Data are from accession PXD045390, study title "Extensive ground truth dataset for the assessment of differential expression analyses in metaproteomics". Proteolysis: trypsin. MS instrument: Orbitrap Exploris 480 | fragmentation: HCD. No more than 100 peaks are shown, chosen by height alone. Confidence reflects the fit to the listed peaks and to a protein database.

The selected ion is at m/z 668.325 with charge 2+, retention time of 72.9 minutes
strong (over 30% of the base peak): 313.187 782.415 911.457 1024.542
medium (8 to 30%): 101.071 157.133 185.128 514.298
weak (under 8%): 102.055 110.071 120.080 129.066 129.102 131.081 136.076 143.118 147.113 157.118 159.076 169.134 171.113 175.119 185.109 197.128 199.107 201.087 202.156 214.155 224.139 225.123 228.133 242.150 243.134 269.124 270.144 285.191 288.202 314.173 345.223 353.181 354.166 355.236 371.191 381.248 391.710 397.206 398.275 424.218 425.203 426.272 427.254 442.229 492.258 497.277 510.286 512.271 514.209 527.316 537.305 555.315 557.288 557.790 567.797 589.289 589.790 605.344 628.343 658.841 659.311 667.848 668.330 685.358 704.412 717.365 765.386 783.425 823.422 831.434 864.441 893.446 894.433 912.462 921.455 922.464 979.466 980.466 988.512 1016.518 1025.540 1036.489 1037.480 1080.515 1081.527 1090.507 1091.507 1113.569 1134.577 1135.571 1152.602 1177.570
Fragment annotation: 175.119 (y1) | 288.202 (y2) | 345.223 (y3) | 492.258 (y4) | 605.344 (y5) | 704.412 (y6) | 864.441 (y7) | 979.466 (y8) | 1080.515 (y9) | 1177.570 (y10) | 589.289 (y10 2+) | 159.076 (b2) | 1016.518 (y9-CH4SO) | 1113.569 (y10-CH4SO) | 557.288 (y10-CH4SO 2+) | 131.081 (a2) | 228.133 (a3) | 659.311 (precursor-H2O 2+) | 557.790 (y10-CH4SO 2+ M+1) | 589.790 (y10 2+ M+1) | 980.466 (y8 M+1) | 1081.527 (y9 M+1)
Best candidate: GTPTDC(cam)VIM(ox)GIR (strong, 90%)
Mods: carbamidomethylation on C6 and oxidation on M9
Molecular formula: C54H94N16O19S2
Theoretical neutral mass: 1334.6323 Da
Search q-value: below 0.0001
Order taken from the database: G1-T2
Likely interfering peptide: ALQIEPGNPEIR/2 at m/z 668.86, with 185.128 (b2) | 313.187 (b3) | 426.272 (b4) | 514.298 (y4) | 555.315 (b5) | 628.343 (y5) | 685.358 (y6) | 782.415 (y7) | 911.457 (y8) | 1024.542 (y9) | 1152.602 (y10)